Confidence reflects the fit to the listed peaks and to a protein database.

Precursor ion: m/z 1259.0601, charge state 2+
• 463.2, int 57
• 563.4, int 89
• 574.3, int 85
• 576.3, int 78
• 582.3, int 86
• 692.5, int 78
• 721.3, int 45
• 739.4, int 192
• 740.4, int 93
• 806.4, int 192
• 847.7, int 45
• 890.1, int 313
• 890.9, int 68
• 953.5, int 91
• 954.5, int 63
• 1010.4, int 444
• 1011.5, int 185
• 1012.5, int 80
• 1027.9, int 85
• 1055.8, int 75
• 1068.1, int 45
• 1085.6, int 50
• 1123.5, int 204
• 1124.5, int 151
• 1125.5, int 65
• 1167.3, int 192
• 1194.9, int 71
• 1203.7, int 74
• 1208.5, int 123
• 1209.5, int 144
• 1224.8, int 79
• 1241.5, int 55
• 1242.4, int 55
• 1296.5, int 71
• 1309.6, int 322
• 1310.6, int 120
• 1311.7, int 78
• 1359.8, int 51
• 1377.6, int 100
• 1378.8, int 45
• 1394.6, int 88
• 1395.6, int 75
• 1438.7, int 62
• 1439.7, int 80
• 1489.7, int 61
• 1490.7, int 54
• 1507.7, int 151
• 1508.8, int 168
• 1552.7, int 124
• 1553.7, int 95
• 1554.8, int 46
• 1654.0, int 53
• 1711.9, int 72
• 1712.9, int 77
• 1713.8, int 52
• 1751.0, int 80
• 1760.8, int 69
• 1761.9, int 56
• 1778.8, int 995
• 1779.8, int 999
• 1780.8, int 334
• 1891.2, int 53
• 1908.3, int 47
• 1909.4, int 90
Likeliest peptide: ALYDFEPENEGELGFNEGDMIK
Estimated confidence: 0.99
Other candidates: none in contention
Mods: none; Molecular formula: C111H161N25O40S; Precursor error: +0.1 ppm; Explained intensity: 74%; Residues the ladder does not order: A1-L2, F5-E6, P7-E8, G11-E12, G18-K22
Interpreted peaks:
y16 isotope 1779.8
y16 1778.8
y9 1010.4
y12 1309.6
y16^2+ 890.1
y10 1123.5
y20^2+ 1167.3
b6 739.4
y7 806.4
y9 isotope 1011.5
b13 isotope 1508.8
b13 1507.7
y10 isotope 1124.5
y14 1552.7
b10 1208.5
y12 isotope 1310.6
b12-NH3 1377.6
y14 isotope 1553.7
b6 isotope 740.4
y8 953.5
y5 563.4
b12 1394.6
a5 582.3
y18^2+ 1027.9
y6 692.5
b15 isotope 1712.9
b12 isotope 1395.6
b15 1711.9
y16-H2O 1760.8
y13 1438.7
b13-H2O 1489.7
b4 463.2
y19^2+ 1085.6
b6-H2O 721.3
b12-NH3 isotope 1378.8

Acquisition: The sample was taken from Magallana gigas. The sample: material: gill mitochondria; extract: phosphoprotein-enriched mitochondrial proteins. Digested with trypsin. Fragment masses are of low resolution, good to about 0.5 m/z.